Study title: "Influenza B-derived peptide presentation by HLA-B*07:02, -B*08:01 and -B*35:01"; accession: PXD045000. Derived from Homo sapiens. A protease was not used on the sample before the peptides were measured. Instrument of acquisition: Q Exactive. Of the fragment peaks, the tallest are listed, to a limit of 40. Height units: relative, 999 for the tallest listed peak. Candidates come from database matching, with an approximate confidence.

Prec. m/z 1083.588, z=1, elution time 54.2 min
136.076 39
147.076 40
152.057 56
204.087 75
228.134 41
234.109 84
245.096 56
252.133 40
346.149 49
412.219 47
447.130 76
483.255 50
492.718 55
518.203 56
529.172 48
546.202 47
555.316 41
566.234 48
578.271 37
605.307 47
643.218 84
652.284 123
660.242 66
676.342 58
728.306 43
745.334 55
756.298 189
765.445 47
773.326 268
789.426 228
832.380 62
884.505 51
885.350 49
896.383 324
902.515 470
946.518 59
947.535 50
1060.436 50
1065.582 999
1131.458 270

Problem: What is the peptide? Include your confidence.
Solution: HPELQALIY (99%)

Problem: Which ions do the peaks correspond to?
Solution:
ion	m/z
y8	946.518
b5	605.307
b6 +A	676.342
b7 +L	789.426
b8 +I	902.515
b8-H2O	884.505
prec-H2O	1065.582
imm Y	136.076

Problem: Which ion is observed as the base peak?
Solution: You are looking at prec-H2O at m/z 1065.582, which corresponds to the whole peptide after loss of water.

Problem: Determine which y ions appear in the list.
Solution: y8.

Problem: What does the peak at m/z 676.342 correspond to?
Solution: m/z 676.342 = b6; the first 6 residues (HPELQA), charge 1+.

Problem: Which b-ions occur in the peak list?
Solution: b5, b6, b7 and b8.